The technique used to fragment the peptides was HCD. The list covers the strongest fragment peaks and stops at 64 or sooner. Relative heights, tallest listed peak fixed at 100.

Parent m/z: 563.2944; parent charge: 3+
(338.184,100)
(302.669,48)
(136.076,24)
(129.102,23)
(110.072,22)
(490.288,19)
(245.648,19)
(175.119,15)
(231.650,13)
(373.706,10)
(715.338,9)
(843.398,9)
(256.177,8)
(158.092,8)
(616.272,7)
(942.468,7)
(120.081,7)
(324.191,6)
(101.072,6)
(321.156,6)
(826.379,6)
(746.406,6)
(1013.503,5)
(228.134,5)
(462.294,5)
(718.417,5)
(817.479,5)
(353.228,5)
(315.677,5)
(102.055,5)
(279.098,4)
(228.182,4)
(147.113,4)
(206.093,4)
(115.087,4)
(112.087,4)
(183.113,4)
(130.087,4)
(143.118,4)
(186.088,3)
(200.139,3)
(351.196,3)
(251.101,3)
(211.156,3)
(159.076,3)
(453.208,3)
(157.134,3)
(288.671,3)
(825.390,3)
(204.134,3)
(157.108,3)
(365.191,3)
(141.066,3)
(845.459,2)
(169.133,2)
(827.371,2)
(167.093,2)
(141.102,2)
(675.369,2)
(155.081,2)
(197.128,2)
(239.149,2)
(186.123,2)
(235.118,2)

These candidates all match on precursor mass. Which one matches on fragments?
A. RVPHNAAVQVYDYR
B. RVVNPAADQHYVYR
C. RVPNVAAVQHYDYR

A, i.e. RVPHNAAVQVYDYR. The counts of b and y ions that match are 16 for A, 3 for B and 6 for C.

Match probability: 0.99
Interpreted peaks: Imm-Q = 101.072, Imm-H = 110.072, Imm-R-NH3 = 112.087, b2-NH3++ = 120.081, Imm-Y = 136.076, y1-H2O+ = 157.108, y1-NH3+ = 158.092, int VP-CO = 169.133, y1+ = 175.119, int NA = 186.088, int VP = 197.128, int VQ-CO = 200.139, int VQ = 228.134, a2+ = 228.182, int PH = 235.118, b2-NH3+ = 239.149, b4++ = 245.648, int YD-CO = 251.101, b2+ = 256.177, int YD = 279.098, b5++ = 302.669, y2-NH3+ = 321.156, y2+ = 338.184, b3+ = 353.228, b7-NH3++ = 365.191, b7++ = 373.706, y3+ = 453.208, a4+ = 462.294, b4+ = 490.288, y4+ = 616.272, b6+ = 675.369, y5+ = 715.338, b7+ = 746.406, y6-H2O+ = 825.390, y6-NH3+ = 826.379, y6+ = 843.398, y7+ = 942.468, y8+ = 1013.503